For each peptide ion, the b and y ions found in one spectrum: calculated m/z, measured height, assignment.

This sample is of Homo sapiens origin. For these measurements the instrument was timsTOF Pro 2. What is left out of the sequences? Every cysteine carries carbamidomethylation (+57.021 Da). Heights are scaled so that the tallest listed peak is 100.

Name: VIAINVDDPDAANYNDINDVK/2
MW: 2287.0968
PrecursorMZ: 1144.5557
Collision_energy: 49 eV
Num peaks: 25
213.16 13 b2
284.20 46 b3
361.21 36 y3
397.28 52 b4
475.25 62 y4
511.32 53 b5
588.34 22 y5
610.39 53 b6
703.36 33 y6
725.42 41 b7
817.41 26 y7
840.45 100 b8
937.50 17 b9
980.47 30 y8
1052.53 36 b10
1094.51 28 y9
1123.56 31 b11
1165.55 53 y10
1194.60 18 b12
1236.59 42 y11
1308.64 13 b13
1351.61 13 y12
1448.67 44 y13
1563.69 23 y14
1678.72 36 y15

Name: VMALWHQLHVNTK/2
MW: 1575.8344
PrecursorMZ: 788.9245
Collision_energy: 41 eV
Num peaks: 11
302.15 100 b3
461.27 33 y4
598.33 9 y5
601.32 58 b5
711.41 83 y6
839.47 58 y7
866.43 69 b7
976.53 81 y8
979.52 60 b8
1162.61 27 y9
1275.70 74 y10

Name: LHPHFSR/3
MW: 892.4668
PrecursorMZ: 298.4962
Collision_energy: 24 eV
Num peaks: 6
262.15 76 y2
273.64 100 y4^2+
322.17 77 y5^2+
409.22 86 y3
546.28 66 y4
643.33 85 y5